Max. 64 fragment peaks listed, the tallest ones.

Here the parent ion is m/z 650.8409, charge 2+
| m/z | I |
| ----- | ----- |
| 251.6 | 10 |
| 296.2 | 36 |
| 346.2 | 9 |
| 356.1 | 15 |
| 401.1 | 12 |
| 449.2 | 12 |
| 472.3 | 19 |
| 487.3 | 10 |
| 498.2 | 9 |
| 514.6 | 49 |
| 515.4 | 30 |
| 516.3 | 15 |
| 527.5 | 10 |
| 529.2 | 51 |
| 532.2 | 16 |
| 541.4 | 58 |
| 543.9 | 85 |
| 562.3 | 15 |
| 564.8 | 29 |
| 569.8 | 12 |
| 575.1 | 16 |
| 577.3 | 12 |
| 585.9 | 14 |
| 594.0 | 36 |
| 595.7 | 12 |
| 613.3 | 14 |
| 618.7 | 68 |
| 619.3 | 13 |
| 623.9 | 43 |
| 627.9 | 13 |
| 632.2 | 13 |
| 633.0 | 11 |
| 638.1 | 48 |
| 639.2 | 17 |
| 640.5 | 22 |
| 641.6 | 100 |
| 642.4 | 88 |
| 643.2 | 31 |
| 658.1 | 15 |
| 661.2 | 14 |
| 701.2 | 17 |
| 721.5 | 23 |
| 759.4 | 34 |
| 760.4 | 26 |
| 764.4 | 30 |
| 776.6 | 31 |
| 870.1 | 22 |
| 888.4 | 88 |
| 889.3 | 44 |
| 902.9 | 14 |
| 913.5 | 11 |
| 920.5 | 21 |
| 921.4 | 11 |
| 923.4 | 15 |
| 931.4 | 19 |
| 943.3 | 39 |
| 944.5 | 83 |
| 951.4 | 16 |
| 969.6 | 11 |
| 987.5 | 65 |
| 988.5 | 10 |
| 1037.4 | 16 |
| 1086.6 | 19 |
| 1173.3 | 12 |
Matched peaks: y4 = 472.3 | y5 = 529.2 | y7 = 759.4 | y8 = 888.4 | y9 = 987.5 | y10 = 1086.6 | y10^2+ = 543.9 | b3-H2O = 296.2 | prec-H2O^2+ = 641.6 | y8 isotope = 889.3 | y9 isotope = 988.5
Suggested sequence: LTVVETEGSHTK (very high)
Elemental formula: C55H93N15O21
Theoretical neutral mass: 1299.6670 Da
Precursor mass error: +0.2 ppm
Intensity explained: 31%
Cleavages seen: 6 of 11
Order taken from the database: L1-T2, T6-E7, S9-K12

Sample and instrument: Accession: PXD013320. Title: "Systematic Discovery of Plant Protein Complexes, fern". The sample is from Ceratopteris richardii. Recorded for this sample: run type: fraction series; material: frond extract; extract: native extract, size exclusion chromatography. Protease used: trypsin. The measurements were made on Orbitrap Fusion. Fragment tolerance: 0.5 m/z.